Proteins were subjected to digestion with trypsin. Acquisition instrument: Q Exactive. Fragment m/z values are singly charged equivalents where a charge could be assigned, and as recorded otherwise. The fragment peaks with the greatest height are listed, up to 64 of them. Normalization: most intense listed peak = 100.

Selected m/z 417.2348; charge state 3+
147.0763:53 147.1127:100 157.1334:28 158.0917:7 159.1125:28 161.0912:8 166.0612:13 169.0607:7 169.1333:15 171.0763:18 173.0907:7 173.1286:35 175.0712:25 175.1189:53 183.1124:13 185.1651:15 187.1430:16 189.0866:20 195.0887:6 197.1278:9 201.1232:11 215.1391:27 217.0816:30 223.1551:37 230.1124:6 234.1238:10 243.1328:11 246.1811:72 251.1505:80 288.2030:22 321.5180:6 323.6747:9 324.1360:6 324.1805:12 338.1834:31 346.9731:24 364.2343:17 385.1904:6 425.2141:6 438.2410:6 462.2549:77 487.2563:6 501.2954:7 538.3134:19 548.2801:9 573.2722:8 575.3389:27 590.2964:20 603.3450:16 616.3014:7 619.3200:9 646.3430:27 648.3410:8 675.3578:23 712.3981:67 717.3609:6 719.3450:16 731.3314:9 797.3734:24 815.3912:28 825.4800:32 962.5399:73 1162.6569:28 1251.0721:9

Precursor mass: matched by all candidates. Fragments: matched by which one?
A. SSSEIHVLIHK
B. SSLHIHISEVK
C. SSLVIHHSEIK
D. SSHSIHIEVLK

Selected: B, SSLHIHISEVK. Ion matches (b and y): 4 for A, 14 for B, 5 for C and 4 for D.

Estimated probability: 0.99
Ion assignments:
147.11: y1
246.18: y2
462.25: y4
575.34: y5
712.40: y6
825.48: y7
962.54: y8
321.52: y8^3
538.31: y9^2
1162.66: y10
175.07: b2
425.21: b4
675.36: b6
338.18: b6^2
438.24: b8^2
147.08: a2
173.13: internal SL-CO
183.11: internal SL-H2O
189.09: internal SE-CO
201.12: internal SL
217.08: internal SE
223.16: internal LH-CO
251.15: internal LH
364.23: internal LHI
501.30: internal LHIH